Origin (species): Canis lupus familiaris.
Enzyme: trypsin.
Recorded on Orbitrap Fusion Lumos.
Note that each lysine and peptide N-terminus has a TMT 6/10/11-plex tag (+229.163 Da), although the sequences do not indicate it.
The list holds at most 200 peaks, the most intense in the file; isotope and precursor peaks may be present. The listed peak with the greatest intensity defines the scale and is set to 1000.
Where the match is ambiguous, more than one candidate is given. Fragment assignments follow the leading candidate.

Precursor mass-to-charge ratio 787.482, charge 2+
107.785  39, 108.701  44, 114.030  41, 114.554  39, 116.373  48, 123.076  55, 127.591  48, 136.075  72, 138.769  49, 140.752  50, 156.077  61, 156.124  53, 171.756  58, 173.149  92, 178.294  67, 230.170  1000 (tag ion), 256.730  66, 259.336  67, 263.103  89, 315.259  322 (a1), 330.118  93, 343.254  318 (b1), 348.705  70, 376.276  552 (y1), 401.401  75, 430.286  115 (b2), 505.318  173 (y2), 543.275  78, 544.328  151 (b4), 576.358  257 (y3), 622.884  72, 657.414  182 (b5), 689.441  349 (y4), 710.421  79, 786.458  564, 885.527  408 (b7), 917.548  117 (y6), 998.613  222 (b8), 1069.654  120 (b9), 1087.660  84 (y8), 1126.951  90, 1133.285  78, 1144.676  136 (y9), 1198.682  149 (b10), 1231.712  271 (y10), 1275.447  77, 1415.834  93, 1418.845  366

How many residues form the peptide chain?
Number of residues: 11.

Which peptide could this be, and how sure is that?
- ISGGLEVLAEK: firm